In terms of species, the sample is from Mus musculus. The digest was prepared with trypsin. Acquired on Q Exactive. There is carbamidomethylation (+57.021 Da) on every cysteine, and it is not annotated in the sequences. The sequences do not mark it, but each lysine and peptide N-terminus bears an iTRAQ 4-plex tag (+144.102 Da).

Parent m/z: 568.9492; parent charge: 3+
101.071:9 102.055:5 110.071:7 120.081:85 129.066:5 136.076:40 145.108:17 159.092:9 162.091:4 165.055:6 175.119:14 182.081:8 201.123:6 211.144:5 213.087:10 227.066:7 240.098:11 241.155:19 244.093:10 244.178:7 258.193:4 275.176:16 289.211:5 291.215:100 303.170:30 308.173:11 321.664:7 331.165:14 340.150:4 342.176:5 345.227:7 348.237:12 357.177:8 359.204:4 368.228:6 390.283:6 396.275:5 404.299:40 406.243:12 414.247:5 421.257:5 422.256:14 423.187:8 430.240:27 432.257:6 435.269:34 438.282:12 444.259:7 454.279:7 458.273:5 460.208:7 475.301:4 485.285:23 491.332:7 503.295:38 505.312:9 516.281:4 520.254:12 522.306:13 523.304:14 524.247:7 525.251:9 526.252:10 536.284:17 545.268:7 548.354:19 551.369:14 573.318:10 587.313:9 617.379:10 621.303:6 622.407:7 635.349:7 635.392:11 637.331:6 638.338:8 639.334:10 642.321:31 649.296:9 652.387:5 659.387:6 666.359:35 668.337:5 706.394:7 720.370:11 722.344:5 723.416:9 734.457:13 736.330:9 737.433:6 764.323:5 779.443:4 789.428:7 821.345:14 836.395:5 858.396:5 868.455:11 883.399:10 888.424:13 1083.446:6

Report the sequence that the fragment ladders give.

With m/z 568.9492 and charge 3+, the precursor has a neutral mass of 1703.826 Da.

Starting from water plus a proton (19.018), the y series reads from the C-terminus:
y1 291.215: +272.197 = K(+144.10)
y2 404.299: +113.084 = L/I
y3 551.369: +147.070 = F
y4 622.407: +71.038 = A
y5 737.433: +115.026 = D
From the last y ion up to MH+: 967.40 = an unresolved gap

b ladder (N-terminus first), start = proton (1.007):
b1 308.173: +307.166 = Y with the terminal +144.10
b3 520.254: +212.081 = possibly D + P
b4 649.296: +129.042 = E
b5 764.323: +115.027 = a mass that would fit D
b6 821.345: +57.022 = G
b8 1083.446: +262.101 = possibly D + F

From b 821.345, y 737.433 and the neutral mass: 147.06 = F

Sequence with mass gaps: Y<gap 212.081>E<gap 115.027>GFDAFLK. Read L as L or I.

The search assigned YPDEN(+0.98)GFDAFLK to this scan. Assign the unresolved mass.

PD weighs 212.080, for the gap of 212.081.
N(+0.98) weighs 115.027, for the gap of 115.027.
Whole peptide: calculated 1703.829 Da, measured 1703.826.

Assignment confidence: very strong
Fragment assignments: 102.055 -> Imm-E, 120.081 -> Imm-F, 136.076 -> Imm-Y, 145.108 -> tag ion, 291.215 -> y1, 308.173 -> b1, 404.299 -> y2, 520.254 -> b3, 551.369 -> y3, 621.303 -> a4, 622.407 -> y4, 649.296 -> b4, 736.330 -> a5, 737.433 -> y5, 764.323 -> b5, 821.345 -> b6, 1083.446 -> b8